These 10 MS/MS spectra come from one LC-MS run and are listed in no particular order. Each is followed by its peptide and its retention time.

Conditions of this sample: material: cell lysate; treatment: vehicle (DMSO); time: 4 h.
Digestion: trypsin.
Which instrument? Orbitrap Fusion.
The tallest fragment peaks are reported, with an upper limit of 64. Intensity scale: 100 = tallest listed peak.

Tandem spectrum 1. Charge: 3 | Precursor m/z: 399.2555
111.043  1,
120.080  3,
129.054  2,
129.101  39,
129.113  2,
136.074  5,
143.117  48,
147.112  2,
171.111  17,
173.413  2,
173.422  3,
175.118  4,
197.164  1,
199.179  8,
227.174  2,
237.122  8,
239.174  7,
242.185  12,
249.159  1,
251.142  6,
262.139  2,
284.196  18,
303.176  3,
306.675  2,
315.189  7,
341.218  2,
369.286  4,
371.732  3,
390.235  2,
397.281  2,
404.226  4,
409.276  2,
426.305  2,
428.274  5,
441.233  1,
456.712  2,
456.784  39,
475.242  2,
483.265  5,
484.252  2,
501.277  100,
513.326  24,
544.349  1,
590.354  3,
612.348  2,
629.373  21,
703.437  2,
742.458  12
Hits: {"GLLGLLKPTAGR": "99%"}
Fragment matches: y(5) (501.277), a(2) (143.117), y(9) 2+ (456.784), y(10) 2+ (513.326), y(6) (629.373), b(3) (284.196), b(2) (171.111), y(7) (742.458), int LK (242.185), int LL-CO (199.179), y(6) 2+ (315.189), y(5) 2+ (251.142), y(8) 2+ (428.274), y(5)-H2O (483.265), y(4) (404.226), y(1) (175.118), y(7) 2+ (371.732), y(3) (303.176), imm. R (129.113), int LL (227.174), y(5)-NH3 (484.252), b(4) (341.218), y(6)-NH3 (612.348), int LLGL (397.281), y(6)-NH3 2+ (306.675)
Recorded at 92.7 min

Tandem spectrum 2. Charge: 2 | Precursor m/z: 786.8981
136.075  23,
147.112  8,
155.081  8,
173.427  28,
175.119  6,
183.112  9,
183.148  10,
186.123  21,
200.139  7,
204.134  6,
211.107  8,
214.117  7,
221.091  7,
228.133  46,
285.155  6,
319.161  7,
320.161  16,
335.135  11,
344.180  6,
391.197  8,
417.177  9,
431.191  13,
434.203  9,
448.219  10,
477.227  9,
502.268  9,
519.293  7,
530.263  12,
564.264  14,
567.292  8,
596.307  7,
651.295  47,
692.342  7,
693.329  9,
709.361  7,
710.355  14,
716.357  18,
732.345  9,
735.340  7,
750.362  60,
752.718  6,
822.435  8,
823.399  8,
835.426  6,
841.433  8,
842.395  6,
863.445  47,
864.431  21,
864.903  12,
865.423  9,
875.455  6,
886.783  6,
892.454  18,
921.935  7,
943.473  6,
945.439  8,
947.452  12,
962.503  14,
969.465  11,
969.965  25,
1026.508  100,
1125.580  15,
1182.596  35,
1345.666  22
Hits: {"LNYGVYIVSSSADGK": "99%"}
Fragment matches: y(10) (1026.508), y(8) (750.362), y(9) (863.445), y(7) (651.295), b(2) (228.133), y(12) (1182.596), imm. Y (136.075), y(13) (1345.666), y(2)-H2O (186.123), int YGV (320.161), y(11) (1125.580), b(6) (710.355), y(6) (564.264), b(4)-NH3 (431.191), b(5)-NH3 (530.263), int NYG (335.135), b(4) (448.219), int NYGV (434.203), y(8)-H2O (732.345), b(6)-NH3 (693.329), y(5) (477.227), y(1) (147.112), b(2)-NH3 (211.107), b(3) (391.197), a(2) (200.139), int YG (221.091), y(3) (319.161), b(6)-H2O (692.342), y(2) (204.134)
Recorded at 95.8 min

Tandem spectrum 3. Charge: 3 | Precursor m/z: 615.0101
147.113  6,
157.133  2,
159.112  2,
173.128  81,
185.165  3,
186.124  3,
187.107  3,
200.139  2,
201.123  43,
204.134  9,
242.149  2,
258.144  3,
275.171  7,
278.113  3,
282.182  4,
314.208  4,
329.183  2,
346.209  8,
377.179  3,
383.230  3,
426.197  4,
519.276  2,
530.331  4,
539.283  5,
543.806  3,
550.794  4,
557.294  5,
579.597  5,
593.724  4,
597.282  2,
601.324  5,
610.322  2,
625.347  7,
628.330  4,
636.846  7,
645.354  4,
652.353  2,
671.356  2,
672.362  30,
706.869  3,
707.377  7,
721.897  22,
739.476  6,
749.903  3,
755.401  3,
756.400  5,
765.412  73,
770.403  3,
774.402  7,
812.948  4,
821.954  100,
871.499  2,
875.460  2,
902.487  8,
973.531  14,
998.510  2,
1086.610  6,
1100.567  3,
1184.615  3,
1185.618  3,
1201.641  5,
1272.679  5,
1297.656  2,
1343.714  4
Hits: {"TVISVAADIAKEDAIAAGK": "99%"}
Fragment matches: y(17) 2+ (821.954), a(2) (173.128), y(16) 2+ (765.412), b(2) (201.123), y(14) 2+ (672.362), y(15) 2+ (721.897), y(10) (973.531), y(2) (204.134), y(4) (346.209), y(9) (902.487), y(13) 2+ (636.846), y(8) (774.402), y(3) (275.171), y(11) (1086.610), y(1) (147.113), y(12) (1201.641), y(12) 2+ (601.324), y(13) (1272.679), y(6) (530.331), y(7)-NH3 (628.330), b(3) (314.208), y(14) (1343.714), y(17)-H2O 2+ (812.948), y(7) (645.354), y(2)-NH3 (187.107), y(2)-H2O (186.124), y(3)-NH3 (258.144), y(12)-NH3 isotope (1185.618), y(12)-NH3 (1184.615), b(4)-H2O (383.230), y(11) 2+ (543.806), y(4)-NH3 (329.183), int VAA (242.149), int AK (200.139)
Recorded at 109.5 min

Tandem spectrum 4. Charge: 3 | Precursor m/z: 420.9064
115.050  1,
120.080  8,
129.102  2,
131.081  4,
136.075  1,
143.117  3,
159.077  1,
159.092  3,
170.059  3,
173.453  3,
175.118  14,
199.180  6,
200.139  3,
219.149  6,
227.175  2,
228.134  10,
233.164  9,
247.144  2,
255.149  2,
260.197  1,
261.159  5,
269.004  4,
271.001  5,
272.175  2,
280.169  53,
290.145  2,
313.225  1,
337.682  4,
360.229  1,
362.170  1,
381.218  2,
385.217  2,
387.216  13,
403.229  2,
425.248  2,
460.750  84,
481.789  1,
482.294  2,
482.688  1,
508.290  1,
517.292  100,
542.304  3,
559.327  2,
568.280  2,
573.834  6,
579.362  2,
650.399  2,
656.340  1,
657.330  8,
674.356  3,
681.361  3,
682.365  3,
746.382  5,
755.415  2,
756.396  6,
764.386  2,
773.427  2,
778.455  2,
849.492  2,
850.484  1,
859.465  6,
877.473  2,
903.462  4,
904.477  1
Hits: {"GGIIFVDLRDR": "99%"}
Fragment matches: y(8) 2+ (517.292), y(7) 2+ (460.750), y(4) 2+ (280.169), y(1) (175.118), y(6) 2+ (387.216), b(3) (228.134), int IF-CO (233.164), y(5)-NH3 (657.330), imm. F (120.080), int II-CO (199.180), y(6)-NH3 (756.396), y(9) 2+ (573.834), int FV-CO (219.149), int IF (261.159), y(7)-NH3 (903.462), y(5) 2+ (337.682), a(3) (200.139), y(4)-NH3 (542.304), y(5) (674.356), y(4) (559.327), y(2) (290.145), int DLR (385.217), int II (227.175), y(6)-H2O (755.415), y(6) (773.427), int FV (247.144), y(5)-H2O (656.340), b(2) (115.050), int FVD (362.170), y(8)-H2O 2+ (508.290), int IFV (360.229)
Recorded at 96.5 min

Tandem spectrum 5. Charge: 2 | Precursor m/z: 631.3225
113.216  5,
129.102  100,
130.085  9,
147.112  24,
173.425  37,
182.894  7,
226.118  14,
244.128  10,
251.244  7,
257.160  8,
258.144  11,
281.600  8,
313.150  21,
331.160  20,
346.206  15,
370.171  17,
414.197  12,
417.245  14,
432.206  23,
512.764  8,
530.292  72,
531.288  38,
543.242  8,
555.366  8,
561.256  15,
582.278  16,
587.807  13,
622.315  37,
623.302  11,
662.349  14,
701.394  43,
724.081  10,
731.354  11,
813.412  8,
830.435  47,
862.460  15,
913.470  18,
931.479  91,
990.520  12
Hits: {"SDKTEAVNAAQK": "99%"}
Fragment matches: y(1)-H2O (129.102), y(9) (931.479), y(10) 2+ (530.292), y(8) (830.435), y(7) (701.394), y(5) (531.288), parent-H2O 2+ (622.315), y(1) (147.112), b(4) (432.206), b(3)-H2O (313.150), b(3) (331.160), y(9)-H2O (913.470), y(3) (346.206), b(5) (561.256), y(4) (417.245), y(11) 2+ (587.807), b(4)-H2O (414.197), y(2)-NH3 (258.144), b(7) (731.354), int DK (244.128), y(1)-NH3 (130.085), b(5)-H2O (543.242), y(2)-H2O (257.160), y(8)-NH3 (813.412)
Recorded at 23.7 min

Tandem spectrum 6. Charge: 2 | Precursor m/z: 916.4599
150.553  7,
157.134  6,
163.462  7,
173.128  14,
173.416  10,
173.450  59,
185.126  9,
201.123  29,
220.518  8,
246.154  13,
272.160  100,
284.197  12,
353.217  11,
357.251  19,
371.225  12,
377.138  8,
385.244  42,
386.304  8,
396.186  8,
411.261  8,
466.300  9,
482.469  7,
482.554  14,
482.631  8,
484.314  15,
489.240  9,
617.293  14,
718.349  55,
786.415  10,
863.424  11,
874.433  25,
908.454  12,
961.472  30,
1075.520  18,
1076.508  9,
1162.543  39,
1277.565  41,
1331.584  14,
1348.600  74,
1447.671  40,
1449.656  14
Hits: {"SIAIVADSNSGVTQNEAR": "99%"}
Fragment matches: b(3) (272.160), y(13) (1348.600), y(6) (718.349), b(4) (385.244), y(12) (1277.565), y(14) (1447.671), y(11) (1162.543), y(9) (961.472), b(2) (201.123), y(8) (874.433), a(4) (357.251), y(10) (1075.520), b(5) (484.314), y(5) (617.293), y(13)-NH3 (1331.584), a(2) (173.128), y(2) (246.154), int AIV (284.197), y(4) (489.240), b(5)-H2O (466.300), int IA (185.126), int IA-CO (157.134)
Recorded at 72.2 min

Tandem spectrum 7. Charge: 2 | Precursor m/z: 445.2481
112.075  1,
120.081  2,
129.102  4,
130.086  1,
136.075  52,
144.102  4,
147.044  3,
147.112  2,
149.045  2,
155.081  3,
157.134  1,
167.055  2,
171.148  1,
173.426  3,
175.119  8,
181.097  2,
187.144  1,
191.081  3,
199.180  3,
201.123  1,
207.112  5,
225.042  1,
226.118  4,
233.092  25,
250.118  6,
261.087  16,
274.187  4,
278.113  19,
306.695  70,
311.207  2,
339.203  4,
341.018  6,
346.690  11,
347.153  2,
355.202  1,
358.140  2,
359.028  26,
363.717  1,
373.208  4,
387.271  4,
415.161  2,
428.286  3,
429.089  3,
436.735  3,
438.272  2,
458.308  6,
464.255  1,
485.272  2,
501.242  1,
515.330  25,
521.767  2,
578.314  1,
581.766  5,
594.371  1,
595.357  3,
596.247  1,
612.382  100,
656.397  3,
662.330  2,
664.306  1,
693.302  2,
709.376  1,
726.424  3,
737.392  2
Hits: {"YNPGAIVR": "99%"}
Fragment matches: y(6) (612.382), y(6) 2+ (306.695), imm. Y (136.075), y(5) (515.330), b(2) (278.113), b(2)-NH3 (261.087), y(1) (175.119), y(4) (458.308), a(2) (250.118), y(3) (387.271), y(2) (274.187), int PGA (226.118), int PGAI (339.203), y(6)-NH3 (595.357), parent-NH3 2+ (436.735), int PG (155.081), y(7) (726.424), b(4)-NH3 (415.161), int PGAIV (438.272), b(3)-NH3 (358.140), y(7) 2+ (363.717), y(7)-NH3 2+ (355.202)
Recorded at 57.9 min

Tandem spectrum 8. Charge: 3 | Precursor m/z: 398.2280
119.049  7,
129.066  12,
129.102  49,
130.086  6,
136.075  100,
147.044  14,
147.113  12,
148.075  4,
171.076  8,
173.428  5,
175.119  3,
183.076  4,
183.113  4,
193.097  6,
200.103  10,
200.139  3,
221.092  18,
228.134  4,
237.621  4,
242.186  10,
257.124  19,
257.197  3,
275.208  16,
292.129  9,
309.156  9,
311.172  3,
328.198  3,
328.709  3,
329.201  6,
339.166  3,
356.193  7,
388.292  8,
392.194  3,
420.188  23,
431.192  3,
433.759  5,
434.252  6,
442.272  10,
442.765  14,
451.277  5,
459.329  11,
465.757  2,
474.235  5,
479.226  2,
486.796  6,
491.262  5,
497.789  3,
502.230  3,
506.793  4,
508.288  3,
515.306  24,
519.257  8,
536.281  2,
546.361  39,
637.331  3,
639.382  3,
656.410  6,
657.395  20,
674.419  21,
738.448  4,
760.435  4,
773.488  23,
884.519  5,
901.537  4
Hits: {"YGAQVQSALKK": "99%"}
Fragment matches: imm. Y (136.075), y(1)-H2O (129.102), y(5) (546.361), y(10) 2+ (515.306), b(4) (420.188), y(7) (773.488), y(6) (674.419), y(6)-NH3 (657.395), int GAQ (257.124), b(2) (221.092), y(2) (275.208), y(8)-NH3 2+ (442.765), y(1) (147.113), int GA (129.066), y(4) (459.329), int AQ (200.103), int LK (242.186), y(8)-H2O 2+ (442.272), b(3) (292.129), y(3) (388.292), b(5) (519.257), int QVQ (356.193), y(9) 2+ (486.796), a(2) (193.097), y(6)-NH3 2+ (329.201), y(1)-NH3 (130.086), y(6)-H2O (656.410), a(5) (491.262), y(8)-NH3 (884.519), y(8) 2+ (451.277), int QV (228.134), y(10)-NH3 2+ (506.793), y(6)-H2O 2+ (328.709), a(4) (392.194), y(2)-H2O (257.197), int QV-CO (200.139), b(5)-NH3 (502.230)
Recorded at 44.9 min

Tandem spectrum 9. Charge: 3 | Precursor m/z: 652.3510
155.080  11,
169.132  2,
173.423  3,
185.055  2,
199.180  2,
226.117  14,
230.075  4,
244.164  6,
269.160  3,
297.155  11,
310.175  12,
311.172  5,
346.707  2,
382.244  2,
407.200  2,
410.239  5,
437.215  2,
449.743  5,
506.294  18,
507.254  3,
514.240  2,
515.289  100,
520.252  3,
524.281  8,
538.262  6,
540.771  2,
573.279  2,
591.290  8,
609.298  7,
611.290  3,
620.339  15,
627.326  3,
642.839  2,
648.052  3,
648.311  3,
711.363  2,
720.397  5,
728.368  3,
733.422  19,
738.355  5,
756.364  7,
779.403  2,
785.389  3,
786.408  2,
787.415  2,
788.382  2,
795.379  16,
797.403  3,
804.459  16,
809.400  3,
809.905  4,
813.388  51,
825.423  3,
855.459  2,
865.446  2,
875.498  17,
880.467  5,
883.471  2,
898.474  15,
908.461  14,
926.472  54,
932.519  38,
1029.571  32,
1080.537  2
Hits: {"EGIHTAFGIPGAAINPVYK": "99%"}
Fragment matches: y(10) 2+ (515.289), b(9) (926.472), b(8) (813.388), y(9) (932.519), y(10) (1029.571), y(6) (733.422), y(4) (506.294), y(8) (875.498), y(7) (804.459), b(8)-H2O (795.379), a(9) (898.474), y(5) (620.339), b(9)-H2O (908.461), int PGA (226.117), y(2) (310.175), int PGAA (297.155), int PG (155.080), int PGAAIN (524.281), b(6)-H2O (591.290), b(6) (609.298), b(7) (756.364), b(5) (538.262), b(7)-H2O (738.355), int NPV (311.172), int PGAAI (410.239), a(8) (785.389), b(5)-H2O (520.252), a(7) (728.368), b(4) (437.215), b(11) (1080.537), b(11) 2+ (540.771), b(8) 2+ (407.200)
Recorded at 106.3 min

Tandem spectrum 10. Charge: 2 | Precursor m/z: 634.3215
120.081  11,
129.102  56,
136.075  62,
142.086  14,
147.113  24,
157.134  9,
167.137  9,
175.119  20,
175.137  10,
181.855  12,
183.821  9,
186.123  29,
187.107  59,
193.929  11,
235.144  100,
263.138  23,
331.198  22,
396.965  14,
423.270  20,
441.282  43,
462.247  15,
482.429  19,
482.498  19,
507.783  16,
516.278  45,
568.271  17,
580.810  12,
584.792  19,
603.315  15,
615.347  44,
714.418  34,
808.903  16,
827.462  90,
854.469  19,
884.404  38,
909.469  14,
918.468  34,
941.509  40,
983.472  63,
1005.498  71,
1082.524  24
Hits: {"VYSGM(ox)VVGQSPK": "99%"}
Fragment matches: a(2) (235.144), y(10) (1005.498), imm. Y (136.075), y(1)-H2O (129.102), y(5) (516.278), y(6) (615.347), y(10)-CH4SO (941.509), y(9) (918.468), y(7) (714.418), y(1) (147.113), b(2) (263.138), y(3) (331.198), y(11) 2+ (584.792), y(9)-CH4SO (854.469)
Recorded at 49.3 min